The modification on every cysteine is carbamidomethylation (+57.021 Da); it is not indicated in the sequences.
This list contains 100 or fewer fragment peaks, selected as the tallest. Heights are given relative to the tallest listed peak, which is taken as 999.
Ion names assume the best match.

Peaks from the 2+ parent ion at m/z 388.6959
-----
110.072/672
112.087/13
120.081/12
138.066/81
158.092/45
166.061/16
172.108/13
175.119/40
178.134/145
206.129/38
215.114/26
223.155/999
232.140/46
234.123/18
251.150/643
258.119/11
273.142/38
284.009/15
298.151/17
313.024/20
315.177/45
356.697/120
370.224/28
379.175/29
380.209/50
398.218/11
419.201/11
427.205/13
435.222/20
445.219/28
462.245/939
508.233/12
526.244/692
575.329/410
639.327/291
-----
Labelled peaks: immonium H 110.072; immonium R-NH3 112.087; immonium F 120.081; y1-NH3 158.092; y1 175.119; y2-NH3 215.114; a2 223.155; y2 232.140; b2 251.150; y3-CH4SO 315.177; precursor-CH4SO²⁺ 356.697; a3 370.224; y3 379.175; b3-H2O 380.209; b3 398.218; y4-CH4SO 462.245; y4-H2O 508.233; y4 526.244; y5-CH4SO 575.329; y5 639.327
ID: HIFM(+15.99)GR (prob. 0.99)
Modifications: oxidation on M4
Elemental formula: C34H53N11O8S
Calculated mass: 775.3799 Da
Matched intensity: 91%
Cleavages seen: 5 of 5
Observed mass: 775.377 Da
Order taken from the database: none

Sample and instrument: Species: Homo sapiens. The protease here was trypsin. Peptides were fragmented with HCD.